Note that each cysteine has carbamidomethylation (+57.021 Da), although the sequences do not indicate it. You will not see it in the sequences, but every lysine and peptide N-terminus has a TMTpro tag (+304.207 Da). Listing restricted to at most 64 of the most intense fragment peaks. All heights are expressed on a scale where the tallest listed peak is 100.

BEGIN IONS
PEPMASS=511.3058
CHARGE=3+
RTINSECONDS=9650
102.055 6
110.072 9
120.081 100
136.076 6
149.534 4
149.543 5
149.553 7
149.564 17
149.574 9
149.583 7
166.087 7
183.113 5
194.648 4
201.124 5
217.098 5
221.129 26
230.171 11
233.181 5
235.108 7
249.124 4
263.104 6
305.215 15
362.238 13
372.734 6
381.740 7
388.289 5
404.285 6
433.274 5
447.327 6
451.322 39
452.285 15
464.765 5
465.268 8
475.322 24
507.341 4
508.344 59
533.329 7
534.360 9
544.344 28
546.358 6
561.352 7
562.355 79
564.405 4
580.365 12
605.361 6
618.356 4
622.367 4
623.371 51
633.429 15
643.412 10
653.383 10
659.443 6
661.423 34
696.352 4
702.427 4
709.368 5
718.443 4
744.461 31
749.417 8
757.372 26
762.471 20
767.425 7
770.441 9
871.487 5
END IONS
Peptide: GLSVTFDGK (0.99)
Elemental formula: C57[13C]14H116N12[15N]4O20
Calculated mass: 1530.8903 Da
Precursor error: +3.4 ppm
Intensity explained: 68%
Bonds covered: 8 of 8
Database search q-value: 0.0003
Species: Mus musculus
Matched peaks: 451.32: y1 +K, 508.34: y2 +G, 623.37: y3 +D, 770.44: y4 +F, 871.49: y5 +T, 362.24: b1 +G, 475.32: b2 +L, 562.36: b3 +S, 661.42: b4 +V, 762.47: b5 +T, 605.36: y3-H2O, 544.34: b3-H2O, 643.41: b4-H2O, 744.46: b5-H2O, 447.33: a2, 534.36: a3, 633.43: a4, 183.11: internal LS-H2O, 201.12: internal LS, 221.13: internal TF-CO, 235.11: internal FD-CO, 249.12: internal TF, 263.10: internal FD, 120.08: immonium F, 305.22: cleaved tag

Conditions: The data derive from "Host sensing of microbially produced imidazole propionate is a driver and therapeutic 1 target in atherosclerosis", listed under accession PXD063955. The sample was taken from Mus musculus. The protease here was trypsin. MS/MS on Orbitrap Fusion, fragmentation by HCD.